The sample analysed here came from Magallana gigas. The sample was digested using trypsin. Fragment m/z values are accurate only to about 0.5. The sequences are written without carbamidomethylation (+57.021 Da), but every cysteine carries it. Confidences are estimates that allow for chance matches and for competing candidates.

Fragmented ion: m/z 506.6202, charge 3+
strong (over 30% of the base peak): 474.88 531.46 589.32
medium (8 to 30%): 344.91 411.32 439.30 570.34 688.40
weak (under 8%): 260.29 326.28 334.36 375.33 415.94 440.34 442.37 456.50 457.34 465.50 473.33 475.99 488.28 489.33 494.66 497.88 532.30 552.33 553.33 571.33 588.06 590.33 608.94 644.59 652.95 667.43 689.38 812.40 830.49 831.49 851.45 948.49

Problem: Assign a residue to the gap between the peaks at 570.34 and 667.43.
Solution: They sit 97.09 apart, and that matches proline (P) (residue mass 97.05).

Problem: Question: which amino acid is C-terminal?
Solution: That is lysine (K).

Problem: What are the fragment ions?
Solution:
y2 260.29
b6²⁺ 334.36
y6²⁺ 344.91
y3 375.33
b7²⁺ 415.94
b4-H2O 439.30
b4-H2O+i 440.34
y8²⁺ 474.88
y9²⁺ 531.46
b5-H2O 552.33
b5-H2O+i 553.33
b5 570.34
y10²⁺ 588.06
y5 589.32
y5+i 590.33
y11²⁺ 644.59
b6 667.43
y6 688.40
y6+i 689.38
b7 830.49
b7+i 831.49
y7 851.45
y8 948.49

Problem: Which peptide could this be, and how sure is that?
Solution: ETLILPYVDVDLK (99%)

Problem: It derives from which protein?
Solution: Isocitrate dehydrogenase [NADP] (Q5QGY7), residues 70 to 82; number of other genes with the same peptide: 3.

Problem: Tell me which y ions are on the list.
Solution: y2, y3, y5, y6, y7, y8, y9, y10 and y11.